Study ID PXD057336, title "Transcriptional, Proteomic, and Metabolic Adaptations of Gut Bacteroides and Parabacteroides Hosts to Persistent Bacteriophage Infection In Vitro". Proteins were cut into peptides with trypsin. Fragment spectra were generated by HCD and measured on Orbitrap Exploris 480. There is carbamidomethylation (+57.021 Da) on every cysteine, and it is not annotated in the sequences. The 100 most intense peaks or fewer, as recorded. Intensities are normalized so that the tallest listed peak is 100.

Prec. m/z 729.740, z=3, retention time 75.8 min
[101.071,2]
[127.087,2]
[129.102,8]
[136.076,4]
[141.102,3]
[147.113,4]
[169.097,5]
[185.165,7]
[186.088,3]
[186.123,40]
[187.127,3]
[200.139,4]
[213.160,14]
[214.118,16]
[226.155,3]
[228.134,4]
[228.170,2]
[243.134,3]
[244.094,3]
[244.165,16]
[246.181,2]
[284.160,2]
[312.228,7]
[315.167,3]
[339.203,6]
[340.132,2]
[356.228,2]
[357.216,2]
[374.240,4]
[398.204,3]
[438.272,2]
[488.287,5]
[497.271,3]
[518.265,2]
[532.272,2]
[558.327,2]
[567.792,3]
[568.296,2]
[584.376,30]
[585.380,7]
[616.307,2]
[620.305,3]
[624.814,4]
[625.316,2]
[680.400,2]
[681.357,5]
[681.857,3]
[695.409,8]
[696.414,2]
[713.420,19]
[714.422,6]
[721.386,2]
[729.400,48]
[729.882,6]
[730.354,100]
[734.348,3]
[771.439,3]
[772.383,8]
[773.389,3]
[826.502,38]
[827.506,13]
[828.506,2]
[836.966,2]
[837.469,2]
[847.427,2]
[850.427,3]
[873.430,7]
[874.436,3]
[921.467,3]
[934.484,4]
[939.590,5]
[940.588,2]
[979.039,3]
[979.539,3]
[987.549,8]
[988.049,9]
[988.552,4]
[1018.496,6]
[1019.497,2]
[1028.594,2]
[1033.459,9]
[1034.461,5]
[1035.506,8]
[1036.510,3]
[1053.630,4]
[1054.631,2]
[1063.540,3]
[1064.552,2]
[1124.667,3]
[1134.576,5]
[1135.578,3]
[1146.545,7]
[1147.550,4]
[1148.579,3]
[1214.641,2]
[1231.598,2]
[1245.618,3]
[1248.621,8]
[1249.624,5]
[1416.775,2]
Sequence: NVTTVKQYEANIIEPLQVK
Certainty: 0.99
Other possibilities: none close
Formula: C98H163N25O31; Measured neutral mass: 2186.198 Da; Order taken from the database: N1-V2, T4-V5, K6-Q7, Y8-E9
Annotation: imm Q (101.071); y1-18 (129.102); imm Y (136.076); y1 (147.113); internal AN (186.088); a2 (186.123); a2 M+1 (187.127); internal NI-28 (200.139); b2 (214.118); internal NI (228.134); y2-18 (228.170); internal IE (243.134); y4^2 (244.165); y2 (246.181); b3 (315.167); internal PLQ (339.203); y3-18 (356.228); y6^2 (357.216); y3 (374.240); b4-18 (398.204); internal PLQV (438.272); b5-18 (497.271); b9^2 (532.272); b10^2 (567.792); b10^2 M+1 (568.296); y5 (584.376); y5 M+1 (585.380); b11-17^2 (616.307); b11^2 (624.814); b11^2 M+1 (625.316); b12^2 (681.357); b12^2 M+1 (681.857); y6-18 (695.409); y6-18 M+1 (696.414); y6 (713.420); y6 M+1 (714.422); b7 (771.439); y7 (826.502); y7 M+1 (827.506); y7 M+2 (828.506); y14^2 (836.966); y14^2 M+1 (837.469); y8 (939.590); y8 M+1 (940.588); y17-17^2 (979.039); y17-17^2 M+1 (979.539); y17^2 (987.549); y17^2 M+1 (988.049); y17^2 M+2 (988.552); y9 (1053.630); y9 M+1 (1054.631); b9 (1063.540); b9 M+1 (1064.552); y10 (1124.667); b10 (1134.576); b10 M+1 (1135.578); b11-17 (1231.598); b11 (1248.621); b11 M+1 (1249.624); y12 (1416.775)
Likely interfering peptide: VLVLCTPDAEAAAK, charge 2, m/z 729.39; its peaks: b2 (213.160); b3 (312.228); y8 (772.383); y9 (873.430); y10 (1033.459); y11 (1146.545); y12 (1245.618)